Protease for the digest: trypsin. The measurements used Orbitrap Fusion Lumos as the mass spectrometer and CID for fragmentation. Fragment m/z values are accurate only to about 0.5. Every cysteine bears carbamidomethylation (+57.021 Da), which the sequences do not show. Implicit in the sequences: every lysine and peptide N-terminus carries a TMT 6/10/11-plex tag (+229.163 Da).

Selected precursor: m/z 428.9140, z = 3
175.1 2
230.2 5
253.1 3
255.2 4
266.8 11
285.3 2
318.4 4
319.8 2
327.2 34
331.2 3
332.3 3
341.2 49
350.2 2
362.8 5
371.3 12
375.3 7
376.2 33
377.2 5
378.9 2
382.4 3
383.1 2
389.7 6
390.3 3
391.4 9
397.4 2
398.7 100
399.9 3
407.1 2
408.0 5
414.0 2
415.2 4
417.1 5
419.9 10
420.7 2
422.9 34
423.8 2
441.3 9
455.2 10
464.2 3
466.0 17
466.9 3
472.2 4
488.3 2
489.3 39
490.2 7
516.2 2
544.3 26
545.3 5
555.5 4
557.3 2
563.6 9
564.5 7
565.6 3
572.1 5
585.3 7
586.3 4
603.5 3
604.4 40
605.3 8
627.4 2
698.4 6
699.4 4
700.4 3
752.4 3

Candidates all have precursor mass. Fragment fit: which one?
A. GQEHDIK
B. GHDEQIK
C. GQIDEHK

Option A.

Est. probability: 98%
Peak annotations: 398.7: b5++, 341.2: b4++, 604.4: y3, 489.3: y2, 422.9: precursor-H2O+++, 376.2: y1, 544.3: b3, 371.3: y4++, 455.2: b6++, 605.3: y3 isotope, 490.2: y2 isotope, 545.3: b3 isotope, 377.2: y1 isotope, 415.2: b2